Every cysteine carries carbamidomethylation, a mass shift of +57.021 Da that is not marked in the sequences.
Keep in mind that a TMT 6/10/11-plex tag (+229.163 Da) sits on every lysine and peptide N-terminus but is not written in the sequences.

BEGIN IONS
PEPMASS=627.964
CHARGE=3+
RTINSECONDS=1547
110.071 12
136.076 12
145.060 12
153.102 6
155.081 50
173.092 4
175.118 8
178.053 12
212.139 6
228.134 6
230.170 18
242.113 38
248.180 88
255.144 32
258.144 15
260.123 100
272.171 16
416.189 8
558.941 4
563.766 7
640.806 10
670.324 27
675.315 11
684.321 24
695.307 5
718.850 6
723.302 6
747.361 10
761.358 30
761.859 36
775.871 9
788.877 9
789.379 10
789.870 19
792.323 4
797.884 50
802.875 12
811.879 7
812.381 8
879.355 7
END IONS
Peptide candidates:
* SGDRSGYSSPGSPGTPGS, leaning, 80%
Precursor neutral mass: 1880.870 Da
Peaks accounted for: 136.08 is imm. Y | 145.06 is y2-H2O | 230.17 is tag ion | 242.11 is y3-H2O | 260.12 is y3 | 416.19 is internal GDRS | 563.77 is b9^2 | 640.81 is b11^2 | 675.32 is b12-H2O^2 | 684.32 is b12^2 | 761.36 is b14^2 | 761.86 is b14^2 iso1 | 802.88 is b15-H2O^2 | 811.88 is b15^2 | 812.38 is b15^2 iso1

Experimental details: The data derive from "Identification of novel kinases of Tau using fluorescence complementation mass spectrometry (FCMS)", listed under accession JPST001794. Taxonomy: Homo sapiens. The study looks for new protein kinases that phosphorylate Tau, using fluorescence complementation mass spectrometry (FCMS) with Tau and kinase fluorescent fragment libraries. Candidate kinases were then tested by in vitro phosphorylation of Tau, with LC-MS/MS used to map the phosphosites. The protein sample was treated with trypsin for digestion.